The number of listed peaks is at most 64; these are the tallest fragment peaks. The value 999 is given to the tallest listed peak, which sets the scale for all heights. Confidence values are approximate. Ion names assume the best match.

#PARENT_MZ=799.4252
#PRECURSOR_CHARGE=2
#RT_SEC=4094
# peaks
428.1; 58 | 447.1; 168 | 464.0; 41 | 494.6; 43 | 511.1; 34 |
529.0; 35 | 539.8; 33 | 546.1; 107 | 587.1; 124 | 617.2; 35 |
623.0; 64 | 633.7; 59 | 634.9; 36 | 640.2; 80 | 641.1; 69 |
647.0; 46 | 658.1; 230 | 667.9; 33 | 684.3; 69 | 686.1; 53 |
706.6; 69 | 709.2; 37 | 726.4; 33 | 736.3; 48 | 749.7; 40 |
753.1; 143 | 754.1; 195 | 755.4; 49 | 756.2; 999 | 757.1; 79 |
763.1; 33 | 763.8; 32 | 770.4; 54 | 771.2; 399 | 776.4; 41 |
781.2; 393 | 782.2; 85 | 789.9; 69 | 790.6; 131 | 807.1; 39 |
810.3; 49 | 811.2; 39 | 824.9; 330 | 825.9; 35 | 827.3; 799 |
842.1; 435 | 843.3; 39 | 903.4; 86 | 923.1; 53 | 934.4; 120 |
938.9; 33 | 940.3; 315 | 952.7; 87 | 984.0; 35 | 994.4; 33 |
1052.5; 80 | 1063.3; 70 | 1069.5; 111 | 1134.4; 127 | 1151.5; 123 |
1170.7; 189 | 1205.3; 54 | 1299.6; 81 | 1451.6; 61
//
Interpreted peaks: y4 at 447.1, y5 at 546.1, y7 at 756.2, y8 at 827.3, y9 at 940.3, y10 at 1069.5, y11 at 1170.7, y12 at 1299.6, y14++ at 763.8, b4 at 428.1, b6 at 658.1, b7 at 771.2, b8 at 842.1, b11 at 1151.5, b14 at 1451.6, y8-NH3 at 810.3, b5-H2O at 511.1, b6-H2O at 640.2, b7-H2O at 753.1, b11-NH3 at 1134.4, precursor-H2O++ at 790.6, y7 iso1 at 757.1
Match: ANIETEIAPIVGNEK (very strong, 99%)
Modified residues: none; Formula: C69H116N18O25; Calculated mass: 1596.8359 Da; Error: -0.0 ppm; Bond coverage: 10 of 14; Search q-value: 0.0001; Order not shown by the fragments: N2-I3, P9-I10, G12-E14

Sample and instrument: The protease here was trypsin. Instrument: Orbitrap Fusion Lumos; fragmentation: CID. The fragment scans are low resolution (about ±0.5 m/z).